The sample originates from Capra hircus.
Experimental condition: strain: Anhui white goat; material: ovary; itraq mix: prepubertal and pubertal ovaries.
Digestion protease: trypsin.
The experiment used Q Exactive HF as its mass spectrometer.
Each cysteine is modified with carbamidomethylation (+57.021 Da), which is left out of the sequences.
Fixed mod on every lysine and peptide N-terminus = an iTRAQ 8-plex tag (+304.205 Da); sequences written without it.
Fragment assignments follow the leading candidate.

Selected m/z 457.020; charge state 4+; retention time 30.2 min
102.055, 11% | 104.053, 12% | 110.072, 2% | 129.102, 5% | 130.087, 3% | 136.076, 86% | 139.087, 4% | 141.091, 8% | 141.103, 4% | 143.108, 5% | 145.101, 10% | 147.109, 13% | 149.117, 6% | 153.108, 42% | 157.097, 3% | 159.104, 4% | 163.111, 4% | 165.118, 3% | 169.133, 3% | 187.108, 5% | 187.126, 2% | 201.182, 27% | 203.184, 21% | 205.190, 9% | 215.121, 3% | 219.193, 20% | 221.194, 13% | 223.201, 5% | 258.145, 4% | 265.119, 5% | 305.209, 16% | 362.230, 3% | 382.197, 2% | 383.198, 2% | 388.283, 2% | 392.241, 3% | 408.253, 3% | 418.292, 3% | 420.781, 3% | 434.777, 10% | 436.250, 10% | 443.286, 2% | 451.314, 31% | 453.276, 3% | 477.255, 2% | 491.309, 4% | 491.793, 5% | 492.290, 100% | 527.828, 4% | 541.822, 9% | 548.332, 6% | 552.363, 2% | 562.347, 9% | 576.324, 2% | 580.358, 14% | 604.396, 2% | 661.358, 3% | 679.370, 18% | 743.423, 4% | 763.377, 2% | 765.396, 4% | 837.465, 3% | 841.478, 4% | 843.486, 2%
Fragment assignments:
m/z 451.31: y1 +K
m/z 580.36: y2 +E
m/z 743.42: y3 +Y
m/z 436.25: b1 +M
m/z 434.78: b2^2 +K
m/z 492.29: b3^2 +D
m/z 541.82: b4^2 +V
m/z 562.35: y2-H2O
m/z 408.25: a1
m/z 548.33: internal-KD
m/z 102.06: imm(E)
m/z 104.05: imm(M)
m/z 136.08: imm(Y)
m/z 305.21: intact tag
Peptide: MKDVYEK, near certain
Mods: only the fixed ones
Chemical formula: C61[13C]21H137N18[15N]3O22S
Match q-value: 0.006
Stretches of unproven order: none